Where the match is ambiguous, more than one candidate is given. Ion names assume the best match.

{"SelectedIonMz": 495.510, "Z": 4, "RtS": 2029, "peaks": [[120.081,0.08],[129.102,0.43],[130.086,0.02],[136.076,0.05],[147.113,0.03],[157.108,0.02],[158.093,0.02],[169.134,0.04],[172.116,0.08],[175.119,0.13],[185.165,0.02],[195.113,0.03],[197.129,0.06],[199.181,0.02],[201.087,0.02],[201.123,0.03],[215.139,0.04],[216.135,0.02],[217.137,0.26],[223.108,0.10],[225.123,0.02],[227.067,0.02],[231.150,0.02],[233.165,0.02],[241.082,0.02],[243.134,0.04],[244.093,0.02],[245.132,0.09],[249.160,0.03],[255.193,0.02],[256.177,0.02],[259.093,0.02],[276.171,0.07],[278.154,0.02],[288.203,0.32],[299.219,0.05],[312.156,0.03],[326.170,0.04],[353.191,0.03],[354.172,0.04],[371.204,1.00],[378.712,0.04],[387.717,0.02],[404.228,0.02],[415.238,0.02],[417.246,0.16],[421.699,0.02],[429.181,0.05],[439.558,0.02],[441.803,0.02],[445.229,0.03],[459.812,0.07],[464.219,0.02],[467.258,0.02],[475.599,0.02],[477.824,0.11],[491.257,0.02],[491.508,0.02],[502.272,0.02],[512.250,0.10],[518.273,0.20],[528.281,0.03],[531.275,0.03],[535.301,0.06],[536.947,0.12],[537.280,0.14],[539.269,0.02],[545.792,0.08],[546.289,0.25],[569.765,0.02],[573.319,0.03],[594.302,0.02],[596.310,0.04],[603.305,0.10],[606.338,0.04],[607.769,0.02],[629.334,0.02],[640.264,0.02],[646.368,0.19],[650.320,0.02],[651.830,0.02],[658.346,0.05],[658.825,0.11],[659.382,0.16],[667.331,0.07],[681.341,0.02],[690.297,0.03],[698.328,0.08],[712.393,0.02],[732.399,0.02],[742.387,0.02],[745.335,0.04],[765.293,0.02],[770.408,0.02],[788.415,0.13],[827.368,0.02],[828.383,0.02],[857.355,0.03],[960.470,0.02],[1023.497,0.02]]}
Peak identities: 175.119 (y1+), 288.203 (y2+), 417.246 (y3+), 546.289 (y4+), 788.415 (y6+), 502.272 (y8++), 545.792 (y9++), 603.305 (y10++), 667.331 (y11++), 536.947 (y13+++), 256.177 (b2+), 371.204 (b3+), 518.273 (b4+), 646.368 (b5+), 387.717 (b6++), 445.229 (b7++), 326.170 (b8+++), 596.310 (b10++), 157.108 (y1-H2O+), 158.093 (y1-NH3+), 528.281 (y4-H2O+), 770.408 (y6-H2O+), 537.280 (y9-NH3++), 594.302 (y10-H2O++), 658.825 (y11-NH3++), 120.081 (b2-NH3++), 353.191 (b3-H2O+), 378.712 (b6-H2O++), 651.830 (b11-H2O++), 491.257 (precursor-NH3++++), 215.139 (int EL-CO), 216.135 (int SK), 225.123 (int EL-H2O), 241.082 (int EE-H2O), 243.134 (int EL), 244.093 (int QD), 259.093 (int EE), 276.171 (int FK), 404.228 (int FKQ), 491.508 (precursor-NH3++++ M+1)
Suggested sequence: RVDFKQDSSKELEELR
P(correct): 99%
Mods: none
Formula: C84H139N25O30
Theoretical neutral mass: 1978.0120 Da
Cleavages seen: 12 of 15
Organism: Homo sapiens
Order taken from the database: R1-V2, S9-K10, E11-L12

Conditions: The sample was prepared from Homo sapiens. The proteins underwent trypsin digestion. Frag. method: HCD.